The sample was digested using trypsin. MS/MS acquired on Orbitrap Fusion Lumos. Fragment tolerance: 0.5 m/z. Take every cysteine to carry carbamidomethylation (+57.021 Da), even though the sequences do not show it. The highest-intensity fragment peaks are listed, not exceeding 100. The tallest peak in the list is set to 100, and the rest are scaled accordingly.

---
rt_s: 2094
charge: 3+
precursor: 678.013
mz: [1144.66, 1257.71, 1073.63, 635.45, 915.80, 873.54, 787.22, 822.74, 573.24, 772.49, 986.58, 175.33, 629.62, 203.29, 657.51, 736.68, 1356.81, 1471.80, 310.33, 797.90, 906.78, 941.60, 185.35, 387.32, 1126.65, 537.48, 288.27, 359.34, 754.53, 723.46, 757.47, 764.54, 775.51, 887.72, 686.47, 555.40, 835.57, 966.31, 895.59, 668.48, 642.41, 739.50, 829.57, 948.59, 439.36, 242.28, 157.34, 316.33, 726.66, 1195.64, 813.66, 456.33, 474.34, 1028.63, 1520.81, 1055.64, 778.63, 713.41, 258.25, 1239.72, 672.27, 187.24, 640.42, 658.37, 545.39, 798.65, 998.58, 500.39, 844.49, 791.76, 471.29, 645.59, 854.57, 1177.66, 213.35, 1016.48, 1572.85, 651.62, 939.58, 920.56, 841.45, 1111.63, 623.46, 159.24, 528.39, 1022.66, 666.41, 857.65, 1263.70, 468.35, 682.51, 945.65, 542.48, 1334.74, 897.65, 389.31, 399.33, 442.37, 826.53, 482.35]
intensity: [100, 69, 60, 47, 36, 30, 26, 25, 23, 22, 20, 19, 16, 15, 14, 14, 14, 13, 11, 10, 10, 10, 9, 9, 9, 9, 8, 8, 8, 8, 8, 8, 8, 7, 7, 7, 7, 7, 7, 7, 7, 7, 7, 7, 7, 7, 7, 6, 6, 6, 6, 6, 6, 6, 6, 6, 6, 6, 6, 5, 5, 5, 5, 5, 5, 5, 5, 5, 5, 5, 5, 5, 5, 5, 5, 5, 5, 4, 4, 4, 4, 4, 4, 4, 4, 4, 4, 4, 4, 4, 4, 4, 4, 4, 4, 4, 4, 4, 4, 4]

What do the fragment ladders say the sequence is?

Precursor: m/z 678.013; charge: 3+; neutral mass: 2031.017 Da.

With water plus a proton (19.018) as the starting point, the y ladder from the C-terminus reads:
y2 310.33: +291.31 = a gap consistent with C(+57.02) + M, or K/Q + Y
y3 439.36: +129.03 = E
y5 635.45: +196.09 = a gap consistent with P + V
y6 772.49: +137.04 = H
y7 873.54: +101.05 = T
y8 986.58: +113.04 = L/I
y9 1073.63: +87.05 = S
y10 1144.66: +71.03 = A
y11 1257.71: +113.05 = L/I
y12 1356.81: +99.10 = V
y13 1471.80: +114.99 = D
y14 1572.85: +101.05 = T
The whole peptide (MH+) lies 459.17 above the last y ion, matching residues not identified by this step

b series (read from the N-terminus; start 1.007, a proton):
b2 203.29: +202.28 = a gap consistent with A + M, or D + S, or T + T
b? 389.31: +186.02 = a gap consistent with W, or A + D, or E + G, or S + V
b? 775.51: +386.20 = residues not identified by this step

Between the cleavages of b 389.31 and y 1572.85, by the precursor mass: 70.87 = A

These steps get as far as [202.28 Da][186.02 Da]ATDVLASLTH[196.09 Da]E[291.31 Da], leaving the gaps open. L stands for leucine or isoleucine, which have the same mass.

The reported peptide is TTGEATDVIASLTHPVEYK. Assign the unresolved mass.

The gap of 202.28 is TT, calculated 202.095.
The gap of 186.02 is GE, calculated 186.064.
The gap of 196.09 is PV, calculated 196.121.
The gap of 291.31 is YK, calculated 291.158.
The peptide's calculated mass is 2031.016 Da.

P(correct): 99%
Peak identities:
310.33: y2
439.36: y3
635.45: y5
772.49: y6
873.54: y7
986.58: y8
1073.63: y9
537.48: y9++
1144.66: y10
573.24: y10++
1257.71: y11
629.62: y11++
1356.81: y12
1471.80: y13
736.68: y13++
1572.85: y14
787.22: y14++
822.74: y15++
915.80: y17++
203.29: b2
389.31: b4
775.51: b8
797.90: b16++
754.53: y6-H2O
1055.64: y9-H2O
1126.65: y10-H2O
1239.72: y11-H2O
906.78: y17-H2O++
757.47: b8-H2O
941.60: b10-H2O